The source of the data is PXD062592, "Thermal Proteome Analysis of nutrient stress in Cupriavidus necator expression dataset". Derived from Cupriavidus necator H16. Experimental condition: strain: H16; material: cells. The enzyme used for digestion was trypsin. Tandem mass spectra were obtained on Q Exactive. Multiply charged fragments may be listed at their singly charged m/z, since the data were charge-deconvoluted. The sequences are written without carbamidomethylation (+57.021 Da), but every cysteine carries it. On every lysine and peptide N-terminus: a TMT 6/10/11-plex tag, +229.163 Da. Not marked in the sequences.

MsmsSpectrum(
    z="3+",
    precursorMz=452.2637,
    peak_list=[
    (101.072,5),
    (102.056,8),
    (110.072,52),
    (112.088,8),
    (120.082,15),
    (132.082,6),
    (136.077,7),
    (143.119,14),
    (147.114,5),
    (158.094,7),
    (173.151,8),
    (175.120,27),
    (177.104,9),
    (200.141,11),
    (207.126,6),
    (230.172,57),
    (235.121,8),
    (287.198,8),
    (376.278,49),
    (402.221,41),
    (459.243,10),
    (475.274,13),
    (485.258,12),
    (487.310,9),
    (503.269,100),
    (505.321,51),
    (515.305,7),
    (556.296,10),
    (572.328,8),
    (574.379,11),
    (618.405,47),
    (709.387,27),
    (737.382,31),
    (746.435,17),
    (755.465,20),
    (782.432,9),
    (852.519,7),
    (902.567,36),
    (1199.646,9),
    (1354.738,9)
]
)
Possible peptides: {"GDTPHLEK": 0.99}
Mods: only the fixed ones
Molecular formula: C54[13C]8H101N13[15N]2O18
Theoretical neutral mass: 1353.7658 Da
Share of listed intensity explained: 68%
Bond coverage: 6 of 7
Taxon: Cupriavidus necator
Observed mass: 1353.769 Da
Cleavage: one end was not made by the enzyme
Order not shown by the fragments: G1-D2
Identified fragments:
- 102.056: immonium E
- 110.072: immonium H
- 207.126: PH-CO internal
- 230.172: intact tag
- 235.121: PH internal
- 376.278: y1
- 402.221: b2
- 475.274: a3
- 485.258: b3-H2O
- 487.310: y2-H2O
- 503.269: b3
- 505.321: y2
- 618.405: y3
- 709.387: a5
- 737.382: b5
- 755.465: y4
- 852.519: y5